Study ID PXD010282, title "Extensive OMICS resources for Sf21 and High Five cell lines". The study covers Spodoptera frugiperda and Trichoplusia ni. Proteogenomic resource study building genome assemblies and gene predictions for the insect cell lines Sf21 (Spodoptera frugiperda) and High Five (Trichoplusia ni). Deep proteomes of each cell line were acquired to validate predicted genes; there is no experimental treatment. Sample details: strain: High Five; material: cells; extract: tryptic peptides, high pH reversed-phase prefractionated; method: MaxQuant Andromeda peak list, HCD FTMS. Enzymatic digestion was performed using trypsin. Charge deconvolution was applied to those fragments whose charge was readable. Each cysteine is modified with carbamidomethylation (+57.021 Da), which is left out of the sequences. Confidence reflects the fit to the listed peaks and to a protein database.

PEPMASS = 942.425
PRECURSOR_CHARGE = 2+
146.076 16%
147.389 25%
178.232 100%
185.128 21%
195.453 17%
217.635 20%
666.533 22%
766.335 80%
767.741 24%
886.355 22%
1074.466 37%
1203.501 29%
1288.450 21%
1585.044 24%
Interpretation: IAFYWEGNHPEDYSR
Probability correct: 90%
Competing matches: none found
PTMs: none
Formula: C87H114N22O26
Bond coverage: 4 of 14
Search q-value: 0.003
Precursor neutral mass: 1882.835 Da
Ion assignments: 766.34 y6; 1074.47 y9; 1203.50 y10; 886.36 y7-NH3; 185.13 b2